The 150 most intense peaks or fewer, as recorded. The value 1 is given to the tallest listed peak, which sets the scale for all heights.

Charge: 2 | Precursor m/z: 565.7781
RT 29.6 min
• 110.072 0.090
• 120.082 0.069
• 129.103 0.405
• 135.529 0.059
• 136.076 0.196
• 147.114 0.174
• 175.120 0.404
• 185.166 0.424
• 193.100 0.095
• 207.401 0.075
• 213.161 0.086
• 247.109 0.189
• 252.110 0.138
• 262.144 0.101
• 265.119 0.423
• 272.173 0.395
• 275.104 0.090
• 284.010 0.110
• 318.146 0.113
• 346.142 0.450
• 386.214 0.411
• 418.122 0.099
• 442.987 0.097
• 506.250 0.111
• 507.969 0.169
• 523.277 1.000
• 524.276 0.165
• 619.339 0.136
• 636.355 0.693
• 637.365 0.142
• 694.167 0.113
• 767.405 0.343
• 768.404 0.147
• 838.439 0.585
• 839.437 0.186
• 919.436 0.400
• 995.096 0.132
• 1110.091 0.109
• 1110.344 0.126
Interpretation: EYAMLHNPR
Match confidence: high
From protein: Histone-lysine N-methyltransferase EZH1 (EZH1, Q92800)
Location: 346-354
Measured neutral mass: 1129.542 Da
Order taken from the database: E1-Y2
Peaks accounted for: 523.277 (y4+), 636.355 (y5+), 838.439 (y7+), 346.142 (b3-H2O+), 265.119 (a2+), 386.214 (y3+), 175.120 (y1+), 272.173 (y2+), 767.405 (y6+), 136.076 (imm(Y)), 839.437 (y7+ 13C), 524.276 (y4+ 13C), 768.404 (y6+ 13C), 252.110 (internal HN), 619.339 (y5-NH3+), 506.250 (y4-NH3+), 262.144 (y4++), 110.072 (imm(H)), 275.104 (b2-H2O+)

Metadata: The sample originates from Homo sapiens. enzyme=trypsin. Fragmentation used: HCD.